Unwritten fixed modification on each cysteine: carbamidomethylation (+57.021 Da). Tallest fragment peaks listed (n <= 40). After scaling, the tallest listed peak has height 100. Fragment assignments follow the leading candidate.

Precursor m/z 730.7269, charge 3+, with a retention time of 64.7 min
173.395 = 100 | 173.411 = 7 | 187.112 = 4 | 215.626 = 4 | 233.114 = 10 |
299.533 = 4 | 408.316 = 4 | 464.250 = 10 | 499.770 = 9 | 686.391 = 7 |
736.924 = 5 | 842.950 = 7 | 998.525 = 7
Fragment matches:
233.114  y2
998.525  b11
ID: SALQNAASIAALFLTTEAAIVD
Assignment confidence: low, 60%
Not ruled out: other, low, 40%

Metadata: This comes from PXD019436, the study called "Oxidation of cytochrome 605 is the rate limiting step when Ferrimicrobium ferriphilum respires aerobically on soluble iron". Sample: Ferrimicrobium acidiphilum DSM 19497. Experimental condition: run type: fraction series; strain: DSM 19497; material: cells; fraction: basic reverse phase fraction 05. Digestion was done with trypsin. Instrument and fragmentation method: Orbitrap Fusion, HCD.